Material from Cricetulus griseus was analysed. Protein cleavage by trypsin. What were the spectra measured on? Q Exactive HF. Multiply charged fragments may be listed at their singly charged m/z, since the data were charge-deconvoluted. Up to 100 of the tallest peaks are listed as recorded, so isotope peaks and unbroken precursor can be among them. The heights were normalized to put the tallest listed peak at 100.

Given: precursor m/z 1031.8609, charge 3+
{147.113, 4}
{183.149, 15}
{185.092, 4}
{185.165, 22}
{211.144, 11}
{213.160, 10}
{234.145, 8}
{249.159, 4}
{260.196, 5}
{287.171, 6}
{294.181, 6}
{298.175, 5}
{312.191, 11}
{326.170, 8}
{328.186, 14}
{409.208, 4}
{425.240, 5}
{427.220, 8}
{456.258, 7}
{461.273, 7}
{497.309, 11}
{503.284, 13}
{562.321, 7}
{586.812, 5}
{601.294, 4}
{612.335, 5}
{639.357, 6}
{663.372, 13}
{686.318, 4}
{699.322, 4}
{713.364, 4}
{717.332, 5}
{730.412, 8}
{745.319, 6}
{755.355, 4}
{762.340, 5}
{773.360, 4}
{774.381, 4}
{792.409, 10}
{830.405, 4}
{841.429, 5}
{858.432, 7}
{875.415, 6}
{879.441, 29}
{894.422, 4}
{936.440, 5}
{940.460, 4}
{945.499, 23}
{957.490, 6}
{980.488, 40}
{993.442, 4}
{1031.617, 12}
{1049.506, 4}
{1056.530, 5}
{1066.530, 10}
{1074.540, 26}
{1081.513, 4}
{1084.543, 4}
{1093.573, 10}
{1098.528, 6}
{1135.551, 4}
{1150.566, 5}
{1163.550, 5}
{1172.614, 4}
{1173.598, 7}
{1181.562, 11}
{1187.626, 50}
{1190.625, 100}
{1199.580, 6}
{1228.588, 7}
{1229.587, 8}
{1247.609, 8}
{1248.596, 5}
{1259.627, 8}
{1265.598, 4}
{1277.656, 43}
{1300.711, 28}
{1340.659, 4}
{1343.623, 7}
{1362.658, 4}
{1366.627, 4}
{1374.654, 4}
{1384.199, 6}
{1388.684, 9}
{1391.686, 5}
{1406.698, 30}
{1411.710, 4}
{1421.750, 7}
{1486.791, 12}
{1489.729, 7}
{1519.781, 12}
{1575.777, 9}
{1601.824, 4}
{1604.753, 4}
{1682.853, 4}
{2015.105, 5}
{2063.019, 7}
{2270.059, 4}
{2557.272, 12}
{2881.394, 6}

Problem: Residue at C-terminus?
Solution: Lysine, symbol K.

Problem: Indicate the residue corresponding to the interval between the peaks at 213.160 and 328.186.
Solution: The residue matching the gap of 115.026 is aspartate (D), residue mass 115.027.

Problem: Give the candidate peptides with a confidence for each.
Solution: VIDPITGKPC(cam)AGTTYLESPLTSETTNLSK (secure)

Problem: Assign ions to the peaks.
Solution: y1 147.113, internal PI-CO 183.149, internal SP 185.092, a2 185.165, internal PI 211.144, b2 213.160, y2 234.145, internal TGK 287.171, internal PIT-H2O 294.181, internal SPL 298.175, internal PIT 312.191, internal IDP 326.170, b3 328.186, b4 425.240, internal DPIT 427.220, y4 461.273, internal PITGK 497.309, y5 562.321, y11-H2O 2+ 586.812, y6 663.372, y7 792.409, y8 879.441, y9 980.488, y10 1093.573, y21 2+ 1135.551, y11-H2O 1172.614, y11-NH3 1173.598, y11 1190.625, y12 1277.656, y13-H2O 1388.684, y13 1406.698, y14 1519.781, y15 1682.853, y27 2881.394